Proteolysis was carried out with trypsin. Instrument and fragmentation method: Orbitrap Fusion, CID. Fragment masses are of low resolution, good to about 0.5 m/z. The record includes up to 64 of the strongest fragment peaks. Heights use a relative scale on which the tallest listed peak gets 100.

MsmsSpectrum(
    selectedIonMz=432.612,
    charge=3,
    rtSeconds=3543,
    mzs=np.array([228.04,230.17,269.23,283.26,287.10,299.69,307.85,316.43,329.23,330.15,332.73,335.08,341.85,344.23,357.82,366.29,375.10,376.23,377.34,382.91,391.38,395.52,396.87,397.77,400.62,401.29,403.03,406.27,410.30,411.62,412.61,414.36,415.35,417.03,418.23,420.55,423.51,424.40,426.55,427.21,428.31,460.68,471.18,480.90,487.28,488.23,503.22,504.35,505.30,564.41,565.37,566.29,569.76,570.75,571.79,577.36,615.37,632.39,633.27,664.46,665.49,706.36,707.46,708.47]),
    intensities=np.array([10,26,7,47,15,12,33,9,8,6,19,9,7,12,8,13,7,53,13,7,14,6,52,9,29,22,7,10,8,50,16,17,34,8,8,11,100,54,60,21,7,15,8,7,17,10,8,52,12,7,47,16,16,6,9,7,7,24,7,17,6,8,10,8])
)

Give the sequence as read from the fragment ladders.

With m/z 432.612 and charge 3+, the precursor has a neutral mass of 1294.814 Da.

From a start of water plus a proton (19.018), the y ions read from the C-terminal end:
y1 376.23: +357.21 = K(+229.16)
y2 504.35: +128.12 = Q
y3 632.39: +128.04 = Q
End of the y ladder to MH+: 663.43 = a stretch that the mass alone does not identify

b series, N-terminal residue first, counted from a proton (1.007):
b1 329.23: +328.22 = V with the terminal +229.16
b3 565.37: +236.14 = a gap that could be H + V
b4 664.46: +99.09 = V
Last b ion to whole peptide (MH+, less water): 613.35 = a stretch that the mass alone does not identify

So far the sequence reads [TMT6plex]-V[236.14]VQQK[TMT6plex], with masses in place of the unread parts.

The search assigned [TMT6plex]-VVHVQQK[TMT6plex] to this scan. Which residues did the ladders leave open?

236.14 = VH (calculated 236.127)
Calculated mass 1294.813 Da; observed 1294.814 Da.

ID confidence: 0.99
Peak assignments: 283.26 -> b3^2, 329.23 -> b1, 332.73 -> b4^2, 366.29 -> y4^2, 376.23 -> y1, 377.34 -> y1 M+1, 396.87 -> b5^2, 410.30 -> b2-H2O, 487.28 -> y2-NH3, 504.35 -> y2, 505.30 -> y2 M+1, 565.37 -> b3, 566.29 -> b3 M+1, 615.37 -> y3-NH3, 632.39 -> y3, 633.27 -> y3 M+1, 664.46 -> b4, 665.49 -> b4 M+1